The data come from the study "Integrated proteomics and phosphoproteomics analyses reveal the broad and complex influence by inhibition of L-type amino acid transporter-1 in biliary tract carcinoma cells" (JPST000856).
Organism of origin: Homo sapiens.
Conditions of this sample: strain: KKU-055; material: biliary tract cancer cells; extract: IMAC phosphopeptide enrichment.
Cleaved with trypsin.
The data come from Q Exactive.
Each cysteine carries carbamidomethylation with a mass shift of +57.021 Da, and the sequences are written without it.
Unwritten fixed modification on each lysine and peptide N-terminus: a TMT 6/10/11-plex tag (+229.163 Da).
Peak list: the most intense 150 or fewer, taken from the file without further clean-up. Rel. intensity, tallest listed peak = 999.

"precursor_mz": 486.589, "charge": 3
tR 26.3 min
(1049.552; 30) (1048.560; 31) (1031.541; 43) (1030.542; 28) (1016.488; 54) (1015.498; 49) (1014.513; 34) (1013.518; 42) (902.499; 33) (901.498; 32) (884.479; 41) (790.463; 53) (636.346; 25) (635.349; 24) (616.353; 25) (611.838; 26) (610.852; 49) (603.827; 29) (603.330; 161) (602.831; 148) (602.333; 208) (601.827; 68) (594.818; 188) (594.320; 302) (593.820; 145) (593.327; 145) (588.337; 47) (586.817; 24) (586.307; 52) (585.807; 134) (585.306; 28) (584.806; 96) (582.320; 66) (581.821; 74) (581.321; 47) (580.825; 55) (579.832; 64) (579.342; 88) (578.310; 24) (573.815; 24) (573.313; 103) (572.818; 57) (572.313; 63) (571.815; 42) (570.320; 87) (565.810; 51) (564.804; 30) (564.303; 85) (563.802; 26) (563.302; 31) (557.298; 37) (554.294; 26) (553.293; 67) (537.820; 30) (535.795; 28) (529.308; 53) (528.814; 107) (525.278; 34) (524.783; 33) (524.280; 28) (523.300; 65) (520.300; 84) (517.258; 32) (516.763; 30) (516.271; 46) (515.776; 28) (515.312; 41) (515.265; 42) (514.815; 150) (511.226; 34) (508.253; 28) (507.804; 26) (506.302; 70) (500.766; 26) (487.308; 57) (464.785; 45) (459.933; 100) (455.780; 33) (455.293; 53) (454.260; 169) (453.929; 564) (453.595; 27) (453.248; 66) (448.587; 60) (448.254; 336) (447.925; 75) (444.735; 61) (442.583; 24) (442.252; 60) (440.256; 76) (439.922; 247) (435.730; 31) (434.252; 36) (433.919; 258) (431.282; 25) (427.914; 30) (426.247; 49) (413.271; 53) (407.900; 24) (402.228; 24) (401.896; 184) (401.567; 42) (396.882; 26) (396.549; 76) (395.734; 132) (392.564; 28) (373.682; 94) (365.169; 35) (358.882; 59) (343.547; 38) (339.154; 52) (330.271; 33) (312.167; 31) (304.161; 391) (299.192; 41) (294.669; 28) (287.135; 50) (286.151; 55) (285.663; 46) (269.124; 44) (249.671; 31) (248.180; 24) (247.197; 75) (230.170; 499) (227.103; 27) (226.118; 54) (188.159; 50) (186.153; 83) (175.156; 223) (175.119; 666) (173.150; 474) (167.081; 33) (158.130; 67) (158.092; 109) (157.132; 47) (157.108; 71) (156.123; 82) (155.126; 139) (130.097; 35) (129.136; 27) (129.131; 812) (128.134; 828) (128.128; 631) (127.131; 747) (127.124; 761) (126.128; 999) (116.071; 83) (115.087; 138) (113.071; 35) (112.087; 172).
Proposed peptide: S[Phospho]RDKEER
ID confidence: good, 95%
PTMs: phosphorylation on S1; Formula: C51[13C]8H103N16[15N]2O22P; Monoisotopic mass: 1456.7441 Da; Bond coverage: 4 of 6; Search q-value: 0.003; From protein: U1 small nuclear ribonucleoprotein 70 kDa (SNRNP70, P08621); Location: 268-274; Taxon: Homo sapiens
Peak identities: imm(R-NH3) (112.087), reporter (126.128), reporter (127.124), reporter (127.131), reporter (128.128), reporter (128.134), reporter (129.131), reporter (129.136), y1-H2O (157.108), y1-NH3 (158.092), y1 (175.119), tag ion (230.170), b3-H3PO4++ (285.663), y2-H2O (286.151), y2-NH3 (287.135), y2 (304.161), y4++ (395.734), y5-NH3++ (444.735), y5++ (453.248), prec-H3PO4+++ (453.929), prec-H3PO4+++ M+1 (454.260), b2-H3PO4 (455.293), a2 (525.278), b5-H3PO4++ (528.814), b3-H3PO4 (570.320), DKE internal (602.333), KEE internal (616.353), y4 (790.463)